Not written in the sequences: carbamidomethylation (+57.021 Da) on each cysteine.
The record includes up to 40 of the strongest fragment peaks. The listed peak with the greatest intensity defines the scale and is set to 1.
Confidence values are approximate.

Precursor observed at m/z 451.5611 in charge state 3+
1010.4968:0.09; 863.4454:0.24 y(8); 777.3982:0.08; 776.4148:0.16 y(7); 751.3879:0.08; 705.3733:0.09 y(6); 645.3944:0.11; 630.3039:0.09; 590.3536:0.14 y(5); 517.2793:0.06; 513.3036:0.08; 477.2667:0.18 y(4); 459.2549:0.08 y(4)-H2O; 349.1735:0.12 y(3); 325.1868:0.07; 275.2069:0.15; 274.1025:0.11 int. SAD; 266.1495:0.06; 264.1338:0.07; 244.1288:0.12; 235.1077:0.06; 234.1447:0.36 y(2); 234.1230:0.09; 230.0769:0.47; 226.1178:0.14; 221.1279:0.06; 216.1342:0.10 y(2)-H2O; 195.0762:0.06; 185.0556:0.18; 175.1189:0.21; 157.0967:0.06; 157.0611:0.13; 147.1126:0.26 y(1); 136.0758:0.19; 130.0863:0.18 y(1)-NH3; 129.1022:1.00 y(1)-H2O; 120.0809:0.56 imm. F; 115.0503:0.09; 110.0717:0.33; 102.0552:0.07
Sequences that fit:
* IN[+0.9840]NFSADIKDSK - 65%
* INN[+0.9840]FSADIKDSK - 30%
The fragments leave the site open.
From protein: Plastin-3 (PLS3, P13797)
Location: 289-300
Protein's organism: Homo sapiens
Measured neutral mass: 1351.661 Da

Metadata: The sample analysed here came from Homo sapiens. Recorded for this sample: material: primary fibroblasts; treatment: untreated control; extract: nuclear protein fraction; method: LC-MS/MS Q Exactive, data-dependent, label-free. Digested with trypsin. Fragment ions were generated by HCD.